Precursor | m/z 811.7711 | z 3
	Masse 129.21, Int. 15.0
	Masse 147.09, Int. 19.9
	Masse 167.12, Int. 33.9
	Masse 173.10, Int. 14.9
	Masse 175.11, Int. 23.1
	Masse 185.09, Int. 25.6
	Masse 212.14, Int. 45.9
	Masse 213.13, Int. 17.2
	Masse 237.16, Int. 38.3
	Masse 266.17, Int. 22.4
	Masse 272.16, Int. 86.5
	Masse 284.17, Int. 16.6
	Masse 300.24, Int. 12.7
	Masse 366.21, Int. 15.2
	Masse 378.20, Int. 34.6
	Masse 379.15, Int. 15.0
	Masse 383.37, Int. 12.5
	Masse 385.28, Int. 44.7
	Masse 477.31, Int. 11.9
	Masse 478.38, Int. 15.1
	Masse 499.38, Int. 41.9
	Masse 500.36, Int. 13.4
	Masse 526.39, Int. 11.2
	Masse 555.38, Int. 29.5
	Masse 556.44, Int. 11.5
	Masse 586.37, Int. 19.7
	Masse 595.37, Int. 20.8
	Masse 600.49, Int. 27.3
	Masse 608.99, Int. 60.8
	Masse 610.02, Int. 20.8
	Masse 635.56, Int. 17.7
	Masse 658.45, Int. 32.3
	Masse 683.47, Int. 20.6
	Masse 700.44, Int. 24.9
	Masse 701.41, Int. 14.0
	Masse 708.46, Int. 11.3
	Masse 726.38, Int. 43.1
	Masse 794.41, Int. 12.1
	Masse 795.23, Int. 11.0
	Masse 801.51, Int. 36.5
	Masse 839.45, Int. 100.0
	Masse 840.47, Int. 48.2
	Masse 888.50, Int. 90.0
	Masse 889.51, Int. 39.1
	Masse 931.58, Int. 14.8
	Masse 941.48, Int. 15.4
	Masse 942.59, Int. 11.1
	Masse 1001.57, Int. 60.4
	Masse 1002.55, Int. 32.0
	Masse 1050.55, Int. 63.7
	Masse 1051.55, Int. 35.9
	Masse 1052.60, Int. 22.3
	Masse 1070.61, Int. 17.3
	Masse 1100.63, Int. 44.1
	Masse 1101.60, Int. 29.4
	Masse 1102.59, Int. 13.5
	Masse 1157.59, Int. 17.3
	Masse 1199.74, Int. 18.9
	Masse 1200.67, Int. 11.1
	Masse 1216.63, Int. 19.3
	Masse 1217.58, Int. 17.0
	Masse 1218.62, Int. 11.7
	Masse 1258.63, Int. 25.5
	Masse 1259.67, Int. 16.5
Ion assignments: y1 = 147.09 | y4-17 = 385.28 | y5 = 499.38 | y5 M+1 = 500.36 | y6 = 586.37 | y12^2+ = 600.49 | b12-18^2+ = 608.99 | b13-18^2+ = 658.45 | y14-18^2+ or y7-17 = 683.47 | y7 = 700.44 | y7 M+1 = 701.41 | b7 = 726.38 | y8 = 801.51 | b8 = 839.45 | b8 M+1 = 840.47 | y9 = 888.50 | y9 M+1 = 889.51 | y10 = 1001.57 | y10 M+1 = 1002.55 | b10 = 1050.55 | b10 M+1 = 1051.55 | y11 = 1100.63 | y11 M+1 = 1101.60 | y12 = 1199.74 | y12 M+1 = 1200.67 | b12-18 = 1216.63 | b12-18 M+1 = 1217.58
Shortlist:
1. LPSQGNELPNPSVVLSTNSPAALK [0.99]
PTMs: none; Chemical formula: C106H177N29O36; Calculated monoisotopic mass: 2432.2911 Da; Bond coverage: 12 of 23; Residues whose order the peaks leave open: L1-E7, P9-N10, P11-S12, P20-L23

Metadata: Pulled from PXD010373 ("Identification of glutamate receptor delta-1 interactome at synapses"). Sample source (organism): Mus musculus. Digestion enzyme: trypsin. Note that the data were acquired on Orbitrap Fusion Lumos with HCD fragmentation. Fragment tolerance: 0.5 m/z.